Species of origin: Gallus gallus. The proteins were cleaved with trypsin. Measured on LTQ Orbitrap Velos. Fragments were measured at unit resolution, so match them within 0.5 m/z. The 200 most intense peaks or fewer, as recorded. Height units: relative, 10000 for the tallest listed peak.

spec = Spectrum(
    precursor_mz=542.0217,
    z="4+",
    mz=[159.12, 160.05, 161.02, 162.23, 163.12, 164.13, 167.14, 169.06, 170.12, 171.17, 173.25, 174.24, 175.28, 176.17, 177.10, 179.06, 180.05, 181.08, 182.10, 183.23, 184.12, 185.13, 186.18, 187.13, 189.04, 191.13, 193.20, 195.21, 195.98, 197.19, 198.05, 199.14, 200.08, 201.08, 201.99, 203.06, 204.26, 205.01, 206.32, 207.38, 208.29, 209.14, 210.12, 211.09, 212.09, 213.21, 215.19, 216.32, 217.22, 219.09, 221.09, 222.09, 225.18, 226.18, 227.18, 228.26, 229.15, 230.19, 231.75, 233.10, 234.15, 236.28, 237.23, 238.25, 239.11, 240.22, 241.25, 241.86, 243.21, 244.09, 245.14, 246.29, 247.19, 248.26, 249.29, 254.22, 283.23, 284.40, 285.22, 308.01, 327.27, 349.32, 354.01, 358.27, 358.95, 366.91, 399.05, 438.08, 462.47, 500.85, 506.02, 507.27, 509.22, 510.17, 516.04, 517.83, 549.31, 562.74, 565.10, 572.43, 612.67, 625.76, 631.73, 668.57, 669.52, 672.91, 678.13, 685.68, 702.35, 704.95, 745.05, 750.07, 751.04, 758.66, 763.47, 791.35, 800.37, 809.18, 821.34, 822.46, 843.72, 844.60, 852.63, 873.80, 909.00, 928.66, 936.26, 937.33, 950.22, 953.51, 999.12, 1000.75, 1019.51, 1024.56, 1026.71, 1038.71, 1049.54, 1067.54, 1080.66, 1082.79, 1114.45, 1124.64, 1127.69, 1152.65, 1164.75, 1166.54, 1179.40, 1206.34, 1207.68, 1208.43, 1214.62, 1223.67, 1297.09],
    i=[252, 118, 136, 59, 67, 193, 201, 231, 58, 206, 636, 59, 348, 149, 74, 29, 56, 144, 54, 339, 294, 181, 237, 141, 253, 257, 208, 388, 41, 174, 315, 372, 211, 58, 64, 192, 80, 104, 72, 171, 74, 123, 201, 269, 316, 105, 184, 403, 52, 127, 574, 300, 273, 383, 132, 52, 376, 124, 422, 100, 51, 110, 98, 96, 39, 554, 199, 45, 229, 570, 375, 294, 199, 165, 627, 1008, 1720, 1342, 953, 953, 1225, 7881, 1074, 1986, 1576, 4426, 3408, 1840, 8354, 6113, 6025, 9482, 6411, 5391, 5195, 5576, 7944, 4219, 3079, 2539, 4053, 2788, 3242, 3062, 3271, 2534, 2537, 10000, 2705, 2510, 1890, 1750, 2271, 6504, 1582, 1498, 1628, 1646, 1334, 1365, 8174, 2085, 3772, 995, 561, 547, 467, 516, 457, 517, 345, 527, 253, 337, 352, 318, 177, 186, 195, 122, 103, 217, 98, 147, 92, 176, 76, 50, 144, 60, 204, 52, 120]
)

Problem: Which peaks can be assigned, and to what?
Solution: y3 (349.32), y4 (462.47), y4^2+ (231.75), y5 (549.31), y12^2+ (685.68), b3 (358.27), b7^2+ (399.05), b10^2+ (572.43), b13^2+ (758.66), b13^3+ (506.02), b14^2+ (809.18), b15^2+ (852.63), b16^2+ (909.00), b2-NH3 (240.22), b15-H2O^2+ (843.72), b14-H2O^2+ or b14-NH3^2+ (800.37)

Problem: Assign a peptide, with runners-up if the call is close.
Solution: KKTFSGM[Oxidation]PIHENETSISSR
How sure: firm

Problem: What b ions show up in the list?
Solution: b3, b7, b10, b13, b14, b15 and b16.

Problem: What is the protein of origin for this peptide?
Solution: Cytoskeleton associated protein 2 (CKAP2, A0A8V0XFY2), residues 275 to 293; it is shared, with other genes numbering 2.

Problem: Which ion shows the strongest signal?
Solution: mz=685.68; ion=y12^2+; description=the last 12 residues (PIHENETSISSR), charge 2+

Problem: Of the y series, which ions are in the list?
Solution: y3, y4, y5 and y12.